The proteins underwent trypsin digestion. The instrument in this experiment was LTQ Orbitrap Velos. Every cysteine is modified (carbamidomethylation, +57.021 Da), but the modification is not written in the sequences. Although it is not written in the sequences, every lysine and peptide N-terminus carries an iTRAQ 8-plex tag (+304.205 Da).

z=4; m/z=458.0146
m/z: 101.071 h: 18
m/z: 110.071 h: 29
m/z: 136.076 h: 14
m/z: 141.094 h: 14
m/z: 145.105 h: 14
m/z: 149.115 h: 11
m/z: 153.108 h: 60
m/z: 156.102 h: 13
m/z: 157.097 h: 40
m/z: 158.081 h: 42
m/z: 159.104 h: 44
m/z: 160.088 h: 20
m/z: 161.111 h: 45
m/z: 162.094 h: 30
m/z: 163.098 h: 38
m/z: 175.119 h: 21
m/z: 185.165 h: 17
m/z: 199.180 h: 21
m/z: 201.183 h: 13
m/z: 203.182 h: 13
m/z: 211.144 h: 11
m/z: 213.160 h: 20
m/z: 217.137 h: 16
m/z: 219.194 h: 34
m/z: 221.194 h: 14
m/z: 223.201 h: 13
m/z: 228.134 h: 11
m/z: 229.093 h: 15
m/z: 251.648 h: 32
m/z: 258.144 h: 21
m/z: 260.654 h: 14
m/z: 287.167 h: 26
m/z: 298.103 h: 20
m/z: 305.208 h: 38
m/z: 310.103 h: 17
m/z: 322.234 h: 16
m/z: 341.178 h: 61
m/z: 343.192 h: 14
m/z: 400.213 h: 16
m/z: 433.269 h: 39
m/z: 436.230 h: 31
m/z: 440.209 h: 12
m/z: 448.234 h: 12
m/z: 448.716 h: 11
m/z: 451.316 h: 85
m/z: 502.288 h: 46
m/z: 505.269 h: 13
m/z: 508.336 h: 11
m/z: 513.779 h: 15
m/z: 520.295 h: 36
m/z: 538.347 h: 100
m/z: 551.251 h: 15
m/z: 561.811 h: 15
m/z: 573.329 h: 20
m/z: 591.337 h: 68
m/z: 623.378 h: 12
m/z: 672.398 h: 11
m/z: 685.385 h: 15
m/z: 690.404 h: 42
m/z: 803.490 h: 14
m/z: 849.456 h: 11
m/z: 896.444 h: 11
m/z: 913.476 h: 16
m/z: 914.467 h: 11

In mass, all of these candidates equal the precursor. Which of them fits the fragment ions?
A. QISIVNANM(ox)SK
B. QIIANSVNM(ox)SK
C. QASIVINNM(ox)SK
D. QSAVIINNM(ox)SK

D fits best.

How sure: 99%
Assignments:
imm. Q: 101.071
internal-SAV: 258.144
y3(2+): 343.192
y4(2+): 400.213
b1: 433.269
y5-H2O(2+): 448.234
y1: 451.316
b2-H2O: 502.288
y6-NH3(2+): 505.269
y6(2+): 513.779
b2: 520.295
y2: 538.347
y7-NH3(2+): 561.811
b3-H2O: 573.329
b3: 591.337
b4-H2O: 672.398
y3: 685.385
b4: 690.404
b5: 803.490
y5-NH3: 896.444
y5: 913.476